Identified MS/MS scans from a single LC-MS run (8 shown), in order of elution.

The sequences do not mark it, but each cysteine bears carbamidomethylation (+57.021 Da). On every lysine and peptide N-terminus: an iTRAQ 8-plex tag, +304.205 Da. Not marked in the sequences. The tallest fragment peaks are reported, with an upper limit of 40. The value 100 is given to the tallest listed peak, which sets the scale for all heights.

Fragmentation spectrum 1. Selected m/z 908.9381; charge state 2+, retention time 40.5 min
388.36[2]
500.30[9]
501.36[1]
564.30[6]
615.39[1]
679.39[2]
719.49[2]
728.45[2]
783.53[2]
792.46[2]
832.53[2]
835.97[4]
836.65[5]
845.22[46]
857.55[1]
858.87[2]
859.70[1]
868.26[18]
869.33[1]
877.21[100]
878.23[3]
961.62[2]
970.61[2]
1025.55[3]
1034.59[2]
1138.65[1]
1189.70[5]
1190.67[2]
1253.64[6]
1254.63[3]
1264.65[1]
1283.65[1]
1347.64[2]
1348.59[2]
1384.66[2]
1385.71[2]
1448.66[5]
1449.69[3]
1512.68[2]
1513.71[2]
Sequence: TM[Oxidation]TELEIDM[Oxidation]NQR
Posterior probability: 90%
Modified residues: oxidation on M2 and oxidation on M9 | Bond coverage: 4 of 11 | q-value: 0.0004
Ion assignments: y4 (564.30), y5 (679.39), b4 (783.53), y6 (792.46), b6 (1025.55), b7 (1138.65), b8 (1253.64), b8 isotope (1254.63)

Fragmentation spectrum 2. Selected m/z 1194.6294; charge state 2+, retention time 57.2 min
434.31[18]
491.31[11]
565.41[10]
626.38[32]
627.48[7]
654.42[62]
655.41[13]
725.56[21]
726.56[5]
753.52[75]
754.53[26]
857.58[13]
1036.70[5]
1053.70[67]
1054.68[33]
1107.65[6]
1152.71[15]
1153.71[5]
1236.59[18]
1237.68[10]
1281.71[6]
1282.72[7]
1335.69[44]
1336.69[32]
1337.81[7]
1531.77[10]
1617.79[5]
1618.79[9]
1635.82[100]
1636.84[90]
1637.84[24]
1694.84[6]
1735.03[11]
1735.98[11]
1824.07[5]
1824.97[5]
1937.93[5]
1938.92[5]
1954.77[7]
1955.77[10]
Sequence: EGYVPQEEVPVYENK
Posterior probability: 99%
Modified residues: only the fixed ones | Bond coverage: 10 of 14 | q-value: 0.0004
Ion assignments: b1 (434.31), b2 (491.31), y2 (565.41), a3 (626.38), b3 (654.42), b3 isotope (655.41), a4 (725.56), b4 (753.52), b4 isotope (754.53), y4 (857.58), y6-NH3 (1036.70), y6 (1053.70), y6 isotope (1054.68), b7 (1107.65), y7 (1152.71), y7 isotope (1153.71), b8 (1236.59), b8 isotope (1237.68), y8 (1281.71), b9 (1335.69), b9 isotope (1336.69), b11 (1531.77), y11-H2O (1617.79), y11-NH3 (1618.79), y11 (1635.82), y11 isotope (1636.84), b12 (1694.84), y12 (1735.03), y12 isotope (1735.98), b13 (1824.07), b13 isotope (1824.97)

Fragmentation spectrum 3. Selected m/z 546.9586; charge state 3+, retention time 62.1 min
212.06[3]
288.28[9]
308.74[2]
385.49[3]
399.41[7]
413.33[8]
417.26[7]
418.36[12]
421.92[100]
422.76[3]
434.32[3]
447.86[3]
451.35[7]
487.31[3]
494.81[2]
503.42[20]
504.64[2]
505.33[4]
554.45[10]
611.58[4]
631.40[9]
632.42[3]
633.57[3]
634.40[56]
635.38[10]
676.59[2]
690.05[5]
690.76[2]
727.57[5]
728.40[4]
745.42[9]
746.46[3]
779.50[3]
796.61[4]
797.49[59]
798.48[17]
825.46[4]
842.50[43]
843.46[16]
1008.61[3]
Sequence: LSEYPNVDELR
Posterior probability: 99%
Modified residues: only the fixed ones | Bond coverage: 9 of 10 | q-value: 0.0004
Ion assignments: y2 (288.28), y3 (417.26), b1 (418.36), y7++ (421.92), b5++ (447.86), b2-H2O (487.31), y8++ (503.42), b2 (505.33), b7++ (554.45), y10++ (611.58), y5 (631.40), y5 isotope (632.42), b3 (634.40), b3 isotope (635.38), y6 (745.42), y6 isotope (746.46), b4-H2O (779.50), b4 (797.49), b4 isotope (798.48), y7-NH3 (825.46), y7 (842.50), y7 isotope (843.46), b6 (1008.61)

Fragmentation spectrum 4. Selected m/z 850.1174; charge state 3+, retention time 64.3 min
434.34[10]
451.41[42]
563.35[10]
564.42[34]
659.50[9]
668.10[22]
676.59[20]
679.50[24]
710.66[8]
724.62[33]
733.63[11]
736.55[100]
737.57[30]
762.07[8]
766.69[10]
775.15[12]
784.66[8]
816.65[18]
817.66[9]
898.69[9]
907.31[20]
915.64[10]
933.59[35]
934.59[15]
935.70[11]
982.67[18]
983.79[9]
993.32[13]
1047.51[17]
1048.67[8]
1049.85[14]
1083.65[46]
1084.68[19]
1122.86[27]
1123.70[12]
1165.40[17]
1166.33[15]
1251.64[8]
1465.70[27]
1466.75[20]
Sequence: EELGTVNGM[Oxidation]TITM[Oxidation]VGDLK
Posterior probability: 99%
Modified residues: oxidation on M9 and oxidation on M13 | Bond coverage: 12 of 17 | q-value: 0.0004
Ion assignments: b1 (434.34), y1 (451.41), b2 (563.35), y2 (564.42), b10-H2O++ (668.10), b3 (676.59), y3 (679.50), b11-H2O++ (724.62), b11++ (733.63), y4 (736.55), y4 isotope (737.57), b12-H2O++ (775.15), b14++ (907.31), b6-H2O (915.64), b6 (933.59), b6 isotope (934.59), y6 (982.67), y6 isotope (983.79), b16++ (993.32), b7 (1047.51), b7 isotope (1048.67), b17++ or y17-NH3++ (1049.85), y7 (1083.65), y7 isotope (1084.68), b9 (1251.64), b11 (1465.70), b11 isotope (1466.75)

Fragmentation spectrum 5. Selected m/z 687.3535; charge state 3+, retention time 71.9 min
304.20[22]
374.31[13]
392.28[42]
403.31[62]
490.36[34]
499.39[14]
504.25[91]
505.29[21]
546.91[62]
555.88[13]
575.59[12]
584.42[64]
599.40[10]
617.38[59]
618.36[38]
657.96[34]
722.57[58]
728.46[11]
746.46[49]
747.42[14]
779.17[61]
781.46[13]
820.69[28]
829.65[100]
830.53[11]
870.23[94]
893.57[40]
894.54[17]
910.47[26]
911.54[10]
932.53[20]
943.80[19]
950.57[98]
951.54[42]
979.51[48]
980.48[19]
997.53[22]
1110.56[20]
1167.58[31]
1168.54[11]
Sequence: SPEYESLGFELTVER
Posterior probability: 99%
Modified residues: only the fixed ones | Bond coverage: 12 of 14 | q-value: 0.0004
Ion assignments: y2 (304.20), b1 (392.28), y3 (403.31), b6++ (499.39), y4 (504.25), y4 isotope (505.29), b7-H2O++ (546.91), b7++ (555.88), b8-H2O++ or y10++ (575.59), b8++ (584.42), y5-H2O (599.40), y5 (617.38), b9++ (657.96), b10++ (722.57), y6-H2O (728.46), y6 (746.46), y6 isotope (747.42), b11++ (779.17), b4 (781.46), b12-H2O++ (820.69), b12++ (829.65), b13-H2O++ (870.23), y7 (893.57), y7 isotope (894.54), b5 (910.47), b5 isotope (911.54), y8-H2O (932.53), b14++ (943.80), y8 (950.57), y8 isotope (951.54), b6-H2O (979.51), b6-H2O isotope (980.48), b6 (997.53), b7 (1110.56), b8 (1167.58), b8 isotope (1168.54)

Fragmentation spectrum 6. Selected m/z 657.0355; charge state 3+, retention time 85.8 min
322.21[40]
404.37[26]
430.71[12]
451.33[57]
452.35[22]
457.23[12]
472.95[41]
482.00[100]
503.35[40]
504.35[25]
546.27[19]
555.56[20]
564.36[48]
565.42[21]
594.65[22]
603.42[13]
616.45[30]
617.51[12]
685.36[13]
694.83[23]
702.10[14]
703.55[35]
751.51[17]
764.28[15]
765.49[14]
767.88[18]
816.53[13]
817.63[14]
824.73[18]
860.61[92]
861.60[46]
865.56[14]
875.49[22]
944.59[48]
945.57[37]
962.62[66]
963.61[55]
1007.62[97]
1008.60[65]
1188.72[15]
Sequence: VVLEDFPTISLEFR
Posterior probability: 99%
Modified residues: only the fixed ones | Bond coverage: 10 of 13 | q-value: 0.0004
Ion assignments: y2 (322.21), b1 (404.37), y3 (451.33), y3 isotope (452.35), y8++ (482.00), b2 (503.35), y4-H2O or y9-H2O++ (546.27), y9++ (555.56), y4 (564.36), y4 isotope (565.42), b8-H2O++ (594.65), b8++ (603.42), b3 (616.45), b3 isotope (617.51), b10++ (703.55), b12++ (824.73), b5 (860.61), b5 isotope (861.60), y7 (865.56), y8 (962.62), b6 (1007.62), b6 isotope (1008.60)

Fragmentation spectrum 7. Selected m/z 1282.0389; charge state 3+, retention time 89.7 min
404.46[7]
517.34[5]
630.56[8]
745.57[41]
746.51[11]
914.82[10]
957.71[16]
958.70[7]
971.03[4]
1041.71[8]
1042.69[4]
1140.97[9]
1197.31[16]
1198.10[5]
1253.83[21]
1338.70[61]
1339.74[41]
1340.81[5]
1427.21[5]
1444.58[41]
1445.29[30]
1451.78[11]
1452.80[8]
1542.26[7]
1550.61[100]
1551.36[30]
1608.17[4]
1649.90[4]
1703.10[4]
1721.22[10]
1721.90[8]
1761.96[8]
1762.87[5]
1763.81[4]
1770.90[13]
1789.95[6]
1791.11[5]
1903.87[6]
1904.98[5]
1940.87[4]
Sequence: VLLDPDGREEATGGLLGGPQLLPAEGALFLTTYR
Posterior probability: 90%
Modified residues: only the fixed ones | Bond coverage: 12 of 33 | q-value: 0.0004
Ion assignments: b1 (404.46), b2 (517.34), b3 (630.56), b4 (745.57), b4 isotope (746.51), b15++ (914.82), b6 (957.71), b6 isotope (958.70), b16++ (971.03), y9 (1041.71), y9 isotope (1042.69), b20++ (1140.97), b21++ (1197.31), b22++ (1253.83), y12 (1338.70), y12 isotope (1339.74), y28++ (1444.58), y13 (1451.78), y13 isotope (1452.80), y30++ (1550.61), y31++ (1608.17), y33++ (1721.22), y16 (1789.95), y16 isotope (1791.11)

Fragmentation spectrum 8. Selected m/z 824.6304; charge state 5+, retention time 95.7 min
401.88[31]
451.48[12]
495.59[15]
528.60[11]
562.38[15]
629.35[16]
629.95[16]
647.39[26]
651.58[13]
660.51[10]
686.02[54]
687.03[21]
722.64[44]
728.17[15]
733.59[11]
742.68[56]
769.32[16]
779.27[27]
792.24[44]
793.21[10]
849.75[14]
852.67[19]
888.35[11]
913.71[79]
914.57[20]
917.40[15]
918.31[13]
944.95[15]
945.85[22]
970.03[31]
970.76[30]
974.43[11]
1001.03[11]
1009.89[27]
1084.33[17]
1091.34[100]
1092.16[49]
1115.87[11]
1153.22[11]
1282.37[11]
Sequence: EREPELAQLLVDQIYENAM[Oxidation]IAAGLVDDPRAM[Oxidation]VGR
Posterior probability: 99%
Modified residues: oxidation on M19 and oxidation on M31 | Bond coverage: 16 of 33 | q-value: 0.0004
Ion assignments: y7++ (401.88), a2 (562.38), b8++ (629.35), y12++ (651.58), b9++ (686.02), y14++ (722.64), b10++ (742.68), b11++ (792.24), b12++ (849.75), y16++ (852.67), y17++ (888.35), b13++ (913.71), y8 (917.40), y18++ (944.95), b14++ (970.03), y19++ (1009.89), y20++ (1091.34), b19++ (1282.37)

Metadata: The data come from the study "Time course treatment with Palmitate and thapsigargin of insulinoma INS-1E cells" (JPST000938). Biological source: Rattus rattus. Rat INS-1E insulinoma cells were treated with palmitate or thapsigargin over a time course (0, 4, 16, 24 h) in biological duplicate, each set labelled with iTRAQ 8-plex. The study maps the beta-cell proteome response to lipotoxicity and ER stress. Recorded for this sample: material: INS-1E insulinoma cells; strain: INS-1E. Proteins were cut into peptides with trypsin. MS instrument: LTQ Orbitrap Velos | fragmentation: CID. Fragment m/z values are accurate only to about 0.5.